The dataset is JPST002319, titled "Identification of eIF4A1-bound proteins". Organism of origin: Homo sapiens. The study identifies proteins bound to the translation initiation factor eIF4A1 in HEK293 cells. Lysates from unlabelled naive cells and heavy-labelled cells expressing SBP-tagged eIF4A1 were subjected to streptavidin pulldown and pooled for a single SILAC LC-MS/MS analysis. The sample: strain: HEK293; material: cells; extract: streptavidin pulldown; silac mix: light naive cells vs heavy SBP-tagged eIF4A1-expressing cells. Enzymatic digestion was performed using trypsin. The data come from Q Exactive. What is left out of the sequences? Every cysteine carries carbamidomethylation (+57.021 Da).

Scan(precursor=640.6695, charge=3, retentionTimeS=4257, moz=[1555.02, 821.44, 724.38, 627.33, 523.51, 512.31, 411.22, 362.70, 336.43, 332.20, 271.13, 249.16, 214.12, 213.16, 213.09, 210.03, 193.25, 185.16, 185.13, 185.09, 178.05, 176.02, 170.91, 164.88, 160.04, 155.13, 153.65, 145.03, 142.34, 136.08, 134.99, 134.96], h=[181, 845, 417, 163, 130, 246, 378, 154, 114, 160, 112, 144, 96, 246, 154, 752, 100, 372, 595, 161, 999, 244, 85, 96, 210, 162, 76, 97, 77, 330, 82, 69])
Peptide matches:
  VLAGETLSVNDPPDVLDR(+10.01) [0.90]
Modifications: a heavy SILAC label on R18
Molecular formula: C76[13C]6H136N18[15N]4O30
Error: -0.5 ppm
Bond coverage: 6 of 17
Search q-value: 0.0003
Source protein: Interleukin enhancer-binding factor 3 (ILF3, Q12906)
Taxon: Homo sapiens
Precursor neutral mass: 1918.987 Da
Order not fixed by the main ion series: V1-L2, A3-D11, V15-D17
Matched peaks:
185.13 → y1 +R(+10.01)
512.31 → y4 +VLD
627.33 → y5 +D
724.38 → y6 +P
362.70 → y6^2
821.44 → y7 +P
411.22 → y7^2
213.16 → b2 +VL
185.16 → a2
185.09 → internal DP-CO
213.09 → internal DP
214.12 → internal VN